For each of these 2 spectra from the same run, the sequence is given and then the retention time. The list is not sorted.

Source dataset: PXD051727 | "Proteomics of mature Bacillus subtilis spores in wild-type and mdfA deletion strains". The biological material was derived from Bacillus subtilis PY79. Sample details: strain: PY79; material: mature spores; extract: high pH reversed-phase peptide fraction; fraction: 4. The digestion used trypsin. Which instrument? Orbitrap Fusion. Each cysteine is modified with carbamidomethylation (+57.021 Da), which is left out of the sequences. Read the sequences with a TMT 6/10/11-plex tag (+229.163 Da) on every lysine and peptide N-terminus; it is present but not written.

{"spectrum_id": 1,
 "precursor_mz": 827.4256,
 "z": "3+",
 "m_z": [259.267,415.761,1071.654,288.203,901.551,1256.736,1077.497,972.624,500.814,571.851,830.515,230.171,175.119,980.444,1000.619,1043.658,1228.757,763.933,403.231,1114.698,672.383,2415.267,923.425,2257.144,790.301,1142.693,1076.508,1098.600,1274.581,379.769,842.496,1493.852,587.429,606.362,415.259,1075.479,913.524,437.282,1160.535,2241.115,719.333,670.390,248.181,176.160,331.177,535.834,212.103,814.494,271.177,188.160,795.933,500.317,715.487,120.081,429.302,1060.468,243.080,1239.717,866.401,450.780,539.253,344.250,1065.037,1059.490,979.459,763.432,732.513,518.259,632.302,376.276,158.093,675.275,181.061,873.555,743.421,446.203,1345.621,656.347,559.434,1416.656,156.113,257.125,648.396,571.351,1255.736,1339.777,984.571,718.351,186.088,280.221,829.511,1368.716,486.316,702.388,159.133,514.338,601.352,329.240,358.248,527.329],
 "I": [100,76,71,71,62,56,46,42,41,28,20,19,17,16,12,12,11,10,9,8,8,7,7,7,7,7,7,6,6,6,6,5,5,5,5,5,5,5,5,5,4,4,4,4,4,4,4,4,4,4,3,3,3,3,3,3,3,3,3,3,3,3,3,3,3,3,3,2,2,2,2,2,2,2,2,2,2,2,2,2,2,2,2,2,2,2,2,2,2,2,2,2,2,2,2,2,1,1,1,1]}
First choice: KQDAVAANM(ox)PGGFSNN(deam)DIR
Certainty: confident
Ion assignments: 415.761 b3^2, 1071.654 b6, 288.203 y2, 901.551 b4, 1256.736 b8, 1077.497 y10, 972.624 a5, 500.814 b5^2, 571.851 b7^2, 830.515 b3, 230.171 cleaved tag, 175.119 y1, 980.444 y9, 1000.619 b5, 1043.658 a6, 403.231 y3, 1114.698 a7, 923.425 y8, 1142.693 b7, 1274.581 y12-CH4SO, 1493.852 b11-CH4SO, 587.429 b1, 1160.535 y11-CH4SO, 719.333 y6, 212.103 int PGG, 271.177 y2-NH3, 715.487 b2, 120.081 immonium F, 1060.468 y10-NH3, 1239.717 b8-NH3, 866.401 y7, 539.253 y10^2, 1059.490 y10-H2O, 518.259 y4, 632.302 y5, 158.093 y1-NH3, 873.555 a4, 446.203 int PGGFS, 1345.621 y13-CH4SO, 559.434 a1, 1416.656 y14-CH4SO, 257.125 int AAN, 1339.777 b9-CH4SO, 186.088 int AN, 702.388 b9^2, 358.248 b2^2, 527.329 b6-H2O^2
Retention time: 39.2 min

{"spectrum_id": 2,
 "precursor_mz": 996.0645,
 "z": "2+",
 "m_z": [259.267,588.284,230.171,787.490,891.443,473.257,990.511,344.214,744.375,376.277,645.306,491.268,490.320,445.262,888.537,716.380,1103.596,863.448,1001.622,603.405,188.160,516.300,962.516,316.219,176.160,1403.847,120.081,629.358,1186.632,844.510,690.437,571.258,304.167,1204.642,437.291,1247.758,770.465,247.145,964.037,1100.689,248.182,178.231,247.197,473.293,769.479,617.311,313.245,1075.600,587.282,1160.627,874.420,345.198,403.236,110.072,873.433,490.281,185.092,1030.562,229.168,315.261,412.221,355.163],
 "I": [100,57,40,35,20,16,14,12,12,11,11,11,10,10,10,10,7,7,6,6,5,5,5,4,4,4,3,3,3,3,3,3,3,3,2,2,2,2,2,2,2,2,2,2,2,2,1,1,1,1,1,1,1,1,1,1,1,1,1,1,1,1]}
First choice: NEN(deam)GVFVLTPSLNK
Certainty: confident
Ion assignments: 588.284 b3, 230.171 cleaved tag, 787.490 y5, 891.443 b6, 473.257 b2, 990.511 b7, 344.214 b1, 744.375 b5, 376.277 y1, 645.306 b4, 490.320 y2, 445.262 a2, 888.537 y6, 716.380 a5, 1103.596 b8, 863.448 a6, 1001.622 y7, 603.405 y3, 962.516 a7, 316.219 a1, 1403.847 y11, 120.081 immonium F, 1186.632 b9-H2O, 690.437 y4, 571.258 b3-NH3, 304.167 int GVF, 1204.642 b9, 1247.758 y9, 770.465 y5-NH3, 247.145 int VF, 1100.689 y8, 473.293 y2-NH3, 769.479 y5-H2O, 617.311 a4, 1075.600 a8, 874.420 b6-NH3, 403.236 int GVFV, 873.433 b6-H2O, 185.092 int PS, 412.221 int PSLN
Retention time: 75.5 min